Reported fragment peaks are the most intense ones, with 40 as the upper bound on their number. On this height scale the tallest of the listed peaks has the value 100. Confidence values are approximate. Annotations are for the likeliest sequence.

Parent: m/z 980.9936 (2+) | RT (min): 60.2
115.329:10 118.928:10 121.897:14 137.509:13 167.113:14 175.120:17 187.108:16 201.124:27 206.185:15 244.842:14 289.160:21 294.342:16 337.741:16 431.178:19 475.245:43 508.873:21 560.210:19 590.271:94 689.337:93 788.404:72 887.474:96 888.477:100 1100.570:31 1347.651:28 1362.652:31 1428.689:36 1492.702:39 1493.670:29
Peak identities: {"175.120": "y1", "187.108": "int(SV)", "201.124": "int(LS)", "289.160": "y2", "431.178": "int(SVED)", "475.245": "y3", "590.271": "y4", "689.337": "y5", "788.404": "y6", "887.474": "y7", "888.477": "y7 iso1", "1100.570": "y9", "1362.652": "y11"}
Peptide call: GLLSVEDM[+15.9949]NVVVVDWNR
Reliability: 99%
Next best: none
Formula: C85H137N23O28S
Monoisotopic mass: 1959.9724 Da
Protein match: Lipase member H (LIPH, Q8WWY8)
Measured neutral mass: 1959.973 Da
Order taken from the database: G1-E6, D7-M8, N9-V10

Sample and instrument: In terms of species, the sample is from Homo sapiens. Digestion of the proteins employed trypsin. The peptide ions were fragmented by HCD.